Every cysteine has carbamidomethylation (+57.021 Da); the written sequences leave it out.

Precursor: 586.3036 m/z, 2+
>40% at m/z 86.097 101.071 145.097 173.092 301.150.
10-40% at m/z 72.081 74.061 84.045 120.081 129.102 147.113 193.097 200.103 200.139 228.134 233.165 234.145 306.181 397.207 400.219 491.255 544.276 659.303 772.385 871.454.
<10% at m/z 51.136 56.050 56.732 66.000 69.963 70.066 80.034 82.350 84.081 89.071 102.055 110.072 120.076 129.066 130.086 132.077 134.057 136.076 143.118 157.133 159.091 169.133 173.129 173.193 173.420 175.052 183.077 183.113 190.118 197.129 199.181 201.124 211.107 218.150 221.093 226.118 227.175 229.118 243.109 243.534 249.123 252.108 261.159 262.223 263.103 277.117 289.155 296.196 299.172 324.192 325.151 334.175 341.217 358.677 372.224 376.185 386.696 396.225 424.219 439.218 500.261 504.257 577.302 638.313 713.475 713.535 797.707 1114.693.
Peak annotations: V immonium (72.081), a1 (74.061), Q-NH3 immonium (84.045), K-NH3 immonium (84.081), L/I immonium (86.097), Q immonium (101.071), F immonium (120.081), y1-H2O (129.102), y1-NH3 (130.086), Y immonium (136.076), a2 (145.097), y1 (147.113), b2 (173.092), internal-AQ (200.103), internal-QV-CO (200.139), internal-ID-CO (201.124), internal-QV (228.134), internal-ID (229.118), y2 (234.145), internal-DF (263.103), internal-AQV (299.172), b3 (301.150), internal-QVI (341.217), a4 (372.224), internal-IDF (376.185), y6^2 (386.696), y3 (397.207), b4 (400.219), y8-H2O^2 (491.255), y8^2 (500.261), y4 (544.276), p-H2O^2 (577.302), y5 (659.303), y6 (772.385), y7 (871.454)
Suggested sequence: TAQVIDFYSK (very strong, 99%)
Modified residues: none | Molecular formula: C54H82N12O17 | Theoretical neutral mass: 1170.5921 Da | Mass error: +0.5 ppm | Bond coverage: 8 of 9 | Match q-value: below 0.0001 | From protein: F-type H-transporting ATPase subunit F (CNAG_02916, J9VK09) | Residues: 33-42 | Organism: Cryptococcus neoformans

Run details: Biological source: Cryptococcus neoformans VNI. The peptides come from proteins digested with trypsin. The measurements were made on Q Exactive HF.